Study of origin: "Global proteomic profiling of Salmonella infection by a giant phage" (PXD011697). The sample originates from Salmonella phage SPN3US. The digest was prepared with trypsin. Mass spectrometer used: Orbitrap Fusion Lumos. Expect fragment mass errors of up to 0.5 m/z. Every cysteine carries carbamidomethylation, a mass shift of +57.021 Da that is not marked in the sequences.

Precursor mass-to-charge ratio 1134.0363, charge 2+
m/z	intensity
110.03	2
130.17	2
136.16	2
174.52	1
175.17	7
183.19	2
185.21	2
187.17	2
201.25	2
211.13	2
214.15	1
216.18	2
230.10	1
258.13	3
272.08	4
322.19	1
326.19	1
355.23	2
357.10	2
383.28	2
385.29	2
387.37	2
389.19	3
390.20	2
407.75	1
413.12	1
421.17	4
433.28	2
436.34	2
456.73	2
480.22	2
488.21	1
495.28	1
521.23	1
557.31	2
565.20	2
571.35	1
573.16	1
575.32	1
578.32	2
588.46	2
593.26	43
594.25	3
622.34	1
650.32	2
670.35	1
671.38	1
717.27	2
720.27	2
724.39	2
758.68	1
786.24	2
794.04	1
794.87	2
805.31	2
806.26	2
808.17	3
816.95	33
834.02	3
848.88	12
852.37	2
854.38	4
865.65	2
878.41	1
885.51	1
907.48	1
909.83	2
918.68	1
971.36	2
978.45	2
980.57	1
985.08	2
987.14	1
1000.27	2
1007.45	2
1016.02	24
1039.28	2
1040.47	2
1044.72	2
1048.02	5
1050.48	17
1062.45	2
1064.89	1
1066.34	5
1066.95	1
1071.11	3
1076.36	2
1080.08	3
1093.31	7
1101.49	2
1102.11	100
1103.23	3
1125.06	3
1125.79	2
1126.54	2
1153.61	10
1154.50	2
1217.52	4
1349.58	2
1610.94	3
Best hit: GDVLADGPSTDLGELALGQNM[Oxidation]R plus a sodium ion in place of a proton (+21.982 Da), site not determined (fairly high)
Precursor neutral mass: 2266.058 Da
Peak annotations: 593.26 b6; 1050.48 b11; 175.17 y1; 1048.02 y20(2+); 272.08 b3; 1217.52 y11; 594.25 b6 iso1; 1125.06 precursor-H2O(2+); 650.32 b7; 357.10 a4